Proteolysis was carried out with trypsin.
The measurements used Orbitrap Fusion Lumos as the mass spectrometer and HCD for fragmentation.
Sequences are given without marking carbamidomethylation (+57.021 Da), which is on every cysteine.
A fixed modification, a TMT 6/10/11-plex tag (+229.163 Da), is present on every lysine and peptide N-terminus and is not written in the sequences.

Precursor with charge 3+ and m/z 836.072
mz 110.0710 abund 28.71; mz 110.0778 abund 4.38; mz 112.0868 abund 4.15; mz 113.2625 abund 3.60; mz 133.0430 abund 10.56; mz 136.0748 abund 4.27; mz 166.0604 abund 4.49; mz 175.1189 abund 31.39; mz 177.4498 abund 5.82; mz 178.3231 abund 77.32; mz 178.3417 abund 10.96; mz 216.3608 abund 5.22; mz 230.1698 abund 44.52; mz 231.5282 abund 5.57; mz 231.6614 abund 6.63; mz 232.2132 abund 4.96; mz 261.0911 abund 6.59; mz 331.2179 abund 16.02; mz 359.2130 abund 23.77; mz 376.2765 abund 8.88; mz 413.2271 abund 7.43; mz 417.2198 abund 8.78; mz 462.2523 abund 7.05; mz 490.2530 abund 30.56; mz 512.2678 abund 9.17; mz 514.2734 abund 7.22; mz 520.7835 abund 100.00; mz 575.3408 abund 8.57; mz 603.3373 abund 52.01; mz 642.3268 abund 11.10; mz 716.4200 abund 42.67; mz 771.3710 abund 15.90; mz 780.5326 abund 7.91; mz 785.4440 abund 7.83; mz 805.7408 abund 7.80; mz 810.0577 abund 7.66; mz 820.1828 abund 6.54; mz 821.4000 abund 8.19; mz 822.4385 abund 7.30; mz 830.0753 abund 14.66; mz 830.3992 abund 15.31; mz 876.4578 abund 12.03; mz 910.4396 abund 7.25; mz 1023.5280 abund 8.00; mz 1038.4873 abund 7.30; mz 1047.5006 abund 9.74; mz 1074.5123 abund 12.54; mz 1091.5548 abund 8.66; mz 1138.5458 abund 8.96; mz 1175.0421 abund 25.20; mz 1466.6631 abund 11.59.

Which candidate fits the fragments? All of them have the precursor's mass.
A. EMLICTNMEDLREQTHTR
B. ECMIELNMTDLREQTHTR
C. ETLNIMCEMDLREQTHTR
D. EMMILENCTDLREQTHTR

(A)
The number of matched b and y ions is 15 for A, 10 for B, 11 for C and 11 for D.

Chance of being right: 0.99
Peaks accounted for:
110.0710	imm. H
112.0868	imm. R-NH3
133.0430	imm. C(cam)
175.1189	y1
230.1698	cleaved tag
261.0911	int ME
331.2179	a1
359.2130	b1
413.2271	y3
462.2523	a2
490.2530	b2
512.2678	y8-NH3²⁺
514.2734	y4
520.7835	y8²⁺
575.3408	a3
603.3373	b3
642.3268	y5
716.4200	b4
771.3710	y6
830.0753	prec-H2O³⁺
830.3992	prec-NH3³⁺
876.4578	b5
910.4396	y7-NH3
1023.5280	y8-NH3
1038.4873	b15-H2O²⁺
1047.5006	b15²⁺
1074.5123	y17²⁺
1091.5548	b7
1138.5458	y9-NH3
1466.6631	b10